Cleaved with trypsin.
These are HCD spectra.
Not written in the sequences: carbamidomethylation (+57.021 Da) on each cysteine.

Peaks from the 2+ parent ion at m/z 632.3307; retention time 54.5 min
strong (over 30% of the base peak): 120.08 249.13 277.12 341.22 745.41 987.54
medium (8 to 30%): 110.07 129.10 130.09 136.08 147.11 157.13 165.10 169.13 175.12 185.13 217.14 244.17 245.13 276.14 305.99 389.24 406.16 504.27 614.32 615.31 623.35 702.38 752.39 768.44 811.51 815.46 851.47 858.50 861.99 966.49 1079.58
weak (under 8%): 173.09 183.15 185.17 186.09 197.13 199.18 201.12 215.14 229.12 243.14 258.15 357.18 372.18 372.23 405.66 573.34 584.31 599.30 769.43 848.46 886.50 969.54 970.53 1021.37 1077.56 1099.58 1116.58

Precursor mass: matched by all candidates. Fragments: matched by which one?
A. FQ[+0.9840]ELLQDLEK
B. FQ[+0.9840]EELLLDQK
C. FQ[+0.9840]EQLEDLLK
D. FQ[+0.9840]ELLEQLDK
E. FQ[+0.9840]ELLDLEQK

Best fit: A
Matches among the b and y ions: 9 for A, 6 for B, 6 for C, 7 for D and 7 for E.

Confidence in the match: confident
Ion assignments: {"y1": 147.11, "y3": 389.24, "y4": 504.27, "y6": 745.41, "y7": 858.50, "y8": 987.54, "y9": 1116.58, "b2": 277.12, "b3": 406.16, "y1-18": 129.10, "y1-17": 130.09, "y2-18": 258.15, "y8-18": 969.54, "y8-17": 970.53, "b5-18": 614.32, "b5-17": 615.31, "a2": 249.13, "internal DL-28": 201.12, "internal EL-28": 215.14, "internal DL": 229.12, "internal EL": 243.14, "internal LQD": 357.18, "internal Q[+0.9840]EL": 372.18, "immonium F": 120.08}